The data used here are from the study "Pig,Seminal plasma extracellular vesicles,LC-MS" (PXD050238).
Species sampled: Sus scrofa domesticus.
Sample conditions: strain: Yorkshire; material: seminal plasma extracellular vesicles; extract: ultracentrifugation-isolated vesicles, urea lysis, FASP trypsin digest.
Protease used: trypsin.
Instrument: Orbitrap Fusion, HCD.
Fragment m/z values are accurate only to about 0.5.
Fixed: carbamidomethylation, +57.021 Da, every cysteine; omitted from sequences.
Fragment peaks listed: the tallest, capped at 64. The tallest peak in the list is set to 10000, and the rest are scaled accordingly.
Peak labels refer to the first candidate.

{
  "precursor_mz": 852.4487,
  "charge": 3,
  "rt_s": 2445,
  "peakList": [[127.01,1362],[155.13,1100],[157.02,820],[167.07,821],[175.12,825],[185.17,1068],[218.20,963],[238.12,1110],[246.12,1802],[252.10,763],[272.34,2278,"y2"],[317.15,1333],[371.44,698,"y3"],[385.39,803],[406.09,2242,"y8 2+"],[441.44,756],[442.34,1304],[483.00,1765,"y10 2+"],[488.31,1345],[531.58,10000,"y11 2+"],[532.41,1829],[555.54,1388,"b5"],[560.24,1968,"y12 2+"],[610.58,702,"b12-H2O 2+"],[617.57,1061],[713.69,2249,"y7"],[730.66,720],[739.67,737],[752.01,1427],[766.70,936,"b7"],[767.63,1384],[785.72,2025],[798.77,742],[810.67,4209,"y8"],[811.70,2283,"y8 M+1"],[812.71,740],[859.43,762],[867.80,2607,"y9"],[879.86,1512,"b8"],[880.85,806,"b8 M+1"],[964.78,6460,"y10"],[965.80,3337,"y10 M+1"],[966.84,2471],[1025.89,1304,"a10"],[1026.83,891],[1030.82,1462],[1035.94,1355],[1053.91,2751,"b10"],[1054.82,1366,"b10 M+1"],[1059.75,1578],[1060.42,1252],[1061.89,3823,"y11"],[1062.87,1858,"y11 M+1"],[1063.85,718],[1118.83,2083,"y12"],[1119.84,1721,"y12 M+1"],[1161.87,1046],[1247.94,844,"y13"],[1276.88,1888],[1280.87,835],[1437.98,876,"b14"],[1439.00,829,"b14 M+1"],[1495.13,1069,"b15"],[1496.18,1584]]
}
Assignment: VADRLPNLSSPSAEGPPGPPSGTVPR - 99%
Modified residues: none
Chemical formula: C110H179N33O37
Theoretical neutral mass: 2554.3140 Da
Error: +4.0 ppm
Matched intensity: 60%
Measured neutral mass: 2554.324 Da
Order not shown by the fragments: V1-L5, P6-N7, P11-A13, P20-T23, P25-R26